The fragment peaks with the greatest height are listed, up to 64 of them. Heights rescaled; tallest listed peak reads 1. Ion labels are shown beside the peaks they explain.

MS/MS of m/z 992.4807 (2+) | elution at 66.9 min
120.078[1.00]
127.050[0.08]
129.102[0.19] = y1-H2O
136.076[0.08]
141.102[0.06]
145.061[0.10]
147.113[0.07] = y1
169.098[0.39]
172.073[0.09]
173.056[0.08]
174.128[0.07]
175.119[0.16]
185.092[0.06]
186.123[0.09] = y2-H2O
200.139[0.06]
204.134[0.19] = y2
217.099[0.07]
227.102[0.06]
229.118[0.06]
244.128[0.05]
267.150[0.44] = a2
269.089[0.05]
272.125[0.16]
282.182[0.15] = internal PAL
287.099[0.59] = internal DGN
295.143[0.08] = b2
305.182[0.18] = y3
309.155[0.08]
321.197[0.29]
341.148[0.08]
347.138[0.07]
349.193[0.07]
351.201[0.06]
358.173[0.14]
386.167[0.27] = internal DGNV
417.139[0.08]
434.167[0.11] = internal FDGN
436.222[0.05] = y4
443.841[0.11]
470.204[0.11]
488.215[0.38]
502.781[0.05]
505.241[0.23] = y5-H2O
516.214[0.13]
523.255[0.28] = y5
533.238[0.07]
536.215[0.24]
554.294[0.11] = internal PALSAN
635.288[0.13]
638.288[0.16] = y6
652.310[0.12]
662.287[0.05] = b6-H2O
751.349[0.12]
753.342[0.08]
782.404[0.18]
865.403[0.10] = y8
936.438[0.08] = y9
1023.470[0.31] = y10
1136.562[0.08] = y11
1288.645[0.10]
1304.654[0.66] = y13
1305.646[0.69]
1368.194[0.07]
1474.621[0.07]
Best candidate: FFDGNVPALSANLDSMTGK (0.99)
Molecular formula: C87H134N22O29S
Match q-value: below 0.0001
Protein match: Flagellar motor switch protein FliN (HMPREF9195_01569, A0AA87NQ02)
Order not fixed by the main ion series: D3-V6, P7-A8, N12-L13

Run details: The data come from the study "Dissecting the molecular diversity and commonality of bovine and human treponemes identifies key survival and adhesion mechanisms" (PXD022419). Recorded for this sample: material: cell pellet. Proteins were cut into peptides with trypsin. What were the spectra measured on? Q Exactive.